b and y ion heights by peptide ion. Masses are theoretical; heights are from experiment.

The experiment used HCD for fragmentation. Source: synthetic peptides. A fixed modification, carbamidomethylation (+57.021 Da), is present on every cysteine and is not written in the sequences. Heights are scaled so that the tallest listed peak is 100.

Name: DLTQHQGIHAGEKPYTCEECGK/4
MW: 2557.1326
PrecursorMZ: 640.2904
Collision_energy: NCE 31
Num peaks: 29
147.113 22 y1
204.134 18 y2
229.118 42 b2
364.165 15 y3
391.644 8 y6^2+
493.208 12 y4
515.757 26 b9^2+
555.905 38 y14^3+
559.278 14 b15^3+
572.226 14 y9^2+
612.607 14 y16^3+
644.307 15 b12^2+
646.304 10 b17^3+
655.293 19 y17^3+
689.318 13 b18^3+
700.979 90 y18^3+
729.305 23 y12^2+
732.332 29 b19^3+
743.665 13 y19^3+
764.824 42 y13^2+
777.348 100 y20^3+
780.363 25 b7
782.281 21 y6
833.353 31 y14^2+
883.328 27 y7
893.448 20 b8
918.406 13 y16^2+
982.435 15 y17^2+
1143.445 23 y9

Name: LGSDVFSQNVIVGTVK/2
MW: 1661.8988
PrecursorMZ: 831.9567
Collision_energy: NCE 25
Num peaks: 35
147.113 6 y1
171.113 5 b2
246.181 7 y2
258.145 4 b3
347.229 5 y3
373.172 27 b4
404.250 42 y4
472.240 35 b5
479.290 1 y9^2+
503.319 30 y5
596.340 4 y11^2+
616.403 23 y6
619.309 18 b6
645.874 2 y12^2+
703.388 1 y13^2+
706.341 4 b7
715.471 9 y7
746.904 3 y14^2+
775.415 3 y15^2+
829.514 24 y8
834.399 5 b8
948.442 3 b9
957.573 21 y9
1044.605 77 y10
1047.510 11 b10
1160.595 9 b11
1191.673 100 y11
1259.663 8 b12
1290.742 12 y12
1316.684 2 b13
1405.769 4 y13
1417.732 1 b14
1492.801 1 y14
1516.801 1 b15
1549.822 1 y15

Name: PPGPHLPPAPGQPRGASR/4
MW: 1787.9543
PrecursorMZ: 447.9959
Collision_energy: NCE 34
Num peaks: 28
175.119 7 y1
195.113 3 b2
243.627 13 b5^2+
252.134 3 b3
262.151 1 y2
300.169 8 b6^2+
309.170 5 y9^3+
322.185 2 y6^2+
348.695 5 b7^2+
349.187 6 b4
365.200 7 y11^3+
390.210 3 y4
397.221 1 b8^2+
397.551 24 y12^3+
414.725 3 y8^2+
463.252 54 y9^2+
480.932 1 y14^3+
486.246 35 b5
498.770 18 y10^2+
532.290 3 y16^3+
547.297 100 y11^2+
564.641 4 y17^3+
595.823 61 y12^2+
599.330 20 b6
622.333 2 b13^2+
643.363 2 y6
652.365 4 y13^2+
925.496 2 y9

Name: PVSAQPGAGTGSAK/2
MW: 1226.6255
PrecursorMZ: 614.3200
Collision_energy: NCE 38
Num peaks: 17
147.113 5 y1
197.128 28 b2
218.150 3 y2
284.160 19 b3
305.182 3 y3
355.198 11 b4
362.203 7 y4
463.251 6 y5
483.256 7 b5
520.273 15 y6
591.310 6 y7
648.331 10 y8
745.384 100 y9
873.442 2 y10
944.480 4 y11
1031.512 19 y12
1130.580 3 y13

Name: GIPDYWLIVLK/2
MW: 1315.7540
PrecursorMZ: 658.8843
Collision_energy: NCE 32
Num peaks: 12
147.113 37 y1
171.113 10 b2
260.197 30 y2
268.166 5 b3
359.265 19 y3
472.349 17 y4
573.832 100 y9^2+
585.433 19 y5
771.513 35 y6
934.576 45 y7
1049.603 47 y8
1146.656 32 y9

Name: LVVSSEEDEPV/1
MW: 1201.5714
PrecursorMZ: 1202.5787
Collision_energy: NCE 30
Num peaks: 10
118.086 6 y1
213.160 100 b2
215.139 100 y2
312.228 52 b3
399.260 31 b4
486.292 11 b5
615.335 21 b6
744.377 15 b7
859.404 51 b8
988.447 18 b9

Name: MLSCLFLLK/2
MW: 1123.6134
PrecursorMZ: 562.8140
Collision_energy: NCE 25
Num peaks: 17
147.113 5 y1
245.132 29 b2
260.197 4 y2
332.164 4 b3
373.281 3 y3
397.236 1 y6^2+
440.752 4 y7^2+
497.294 5 y8^2+
520.349 4 y4
605.279 1 b5
633.433 4 y5
752.347 1 b6
793.464 9 y6
865.431 2 b7
880.496 100 y7
978.515 1 b8
993.580 20 y8

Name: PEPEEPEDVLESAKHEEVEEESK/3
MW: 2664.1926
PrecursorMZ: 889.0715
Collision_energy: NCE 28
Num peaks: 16
147.113 5 y1
227.103 60 b2
234.145 6 y2
558.246 10 y9^2+
582.241 7 b5
701.328 5 y12^2+
822.392 7 y14^2+
849.384 7 y7
871.926 6 y15^2+
929.439 7 y16^2+
978.426 9 y8
1042.487 82 y18^2+
1107.008 17 y19^2+
1115.485 8 y9
1171.530 8 y20^2+
1220.056 100 y21^2+

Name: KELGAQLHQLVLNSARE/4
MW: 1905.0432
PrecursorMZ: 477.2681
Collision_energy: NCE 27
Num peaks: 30
148.060 3 y1
231.619 3 y4^2+
250.147 1 b5^2+
258.145 1 b2
288.640 4 y5^2+
304.162 3 y2
314.177 1 b6^2+
335.854 1 b9^3+
345.182 3 y6^2+
371.229 1 b3
373.549 1 b10^3+
375.199 11 y3
428.250 1 b4
439.248 2 b8^2+
462.231 32 y4
499.287 2 b5
503.277 42 b9^2+
511.291 1 b14^3+
550.309 1 y15^3+
559.819 100 b10^2+
576.274 56 y5
587.004 1 b16^3+
609.354 79 b11^2+
627.346 1 b6
665.896 13 b12^2+
689.358 15 y6
722.917 3 b13^2+
740.430 1 b7
877.489 2 b8
1005.548 1 b9

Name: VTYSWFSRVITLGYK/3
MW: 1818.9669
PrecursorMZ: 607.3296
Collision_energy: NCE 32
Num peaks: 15
147.113 51 y1
201.123 35 b2
310.176 20 y2
367.198 47 y3
480.282 24 y4
581.329 52 y5
592.345 18 y10^2+
685.385 32 y11^2+
694.413 65 y6
728.901 54 y12^2+
793.482 42 y7
810.433 100 y13^2+
860.956 52 y14^2+
1036.615 4 y9
1183.683 7 y10

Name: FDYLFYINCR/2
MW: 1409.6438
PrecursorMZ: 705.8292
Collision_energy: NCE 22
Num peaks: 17
175.119 3 y1
263.103 13 b2
335.150 15 y2
426.166 47 b3
449.193 24 y3
493.250 9 y7^2+
539.250 24 b4
562.277 25 y4
574.781 19 y8^2+
686.318 20 b5
725.340 71 y5
849.382 13 b6
872.408 100 y6
962.466 3 b7
985.492 27 y7
1076.509 3 b8
1148.556 17 y8

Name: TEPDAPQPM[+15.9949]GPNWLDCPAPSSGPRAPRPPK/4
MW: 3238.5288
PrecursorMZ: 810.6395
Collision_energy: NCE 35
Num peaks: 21
147.113 3 y1
231.098 18 b2
244.166 7 y2
341.218 12 y3
488.296 2 y9^2+
514.214 18 b5
594.372 3 y5
623.854 25 y12^2+
659.373 10 y13^2+
665.409 3 y6
707.899 100 y14^2+
739.326 9 b7
753.048 3 y21^3+
787.915 85 y15^2+
834.411 18 y23^3+
845.428 67 y16^2+
877.097 3 y24^3+
901.970 28 y17^2+
995.010 11 y18^2+
1100.558 7 y20^2+
1129.068 12 y21^2+

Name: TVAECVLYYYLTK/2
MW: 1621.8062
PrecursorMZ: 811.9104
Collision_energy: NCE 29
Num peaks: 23
147.113 7 y1
201.123 98 b2
248.160 24 y2
272.160 38 b3
361.245 21 y3
401.203 13 b4
482.263 1 y7^2+
524.308 36 y4
561.234 6 b5
611.812 10 y9^2+
660.302 5 b6
676.334 1 y10^2+
687.371 46 y5
711.852 1 y11^2+
773.386 2 b7
850.435 77 y6
936.450 1 b8
963.519 100 y7
1062.587 45 y8
1099.513 1 b9
1222.618 65 y9
1351.660 40 y10
1422.697 95 y11

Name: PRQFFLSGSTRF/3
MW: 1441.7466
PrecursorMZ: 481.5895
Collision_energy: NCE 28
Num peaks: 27
166.086 5 y1
191.614 1 b3^2+
254.161 4 b2
255.637 1 y4^2+
265.148 9 b4^2+
284.148 1 y5^2+
322.187 2 y2
327.664 7 y6^2+
338.682 22 b5^2+
382.220 7 b3
384.206 2 y7^2+
395.224 6 b6^2+
423.235 7 y3
438.740 6 b7^2+
457.740 1 y8^2+
467.251 1 b8^2+
510.267 16 y4
529.288 32 b4
567.289 50 y5
654.321 100 y6
673.354 1 y11^2+
676.357 62 b5
767.405 17 y7
789.441 14 b6
876.473 1 b7
914.473 1 y8
933.494 1 b8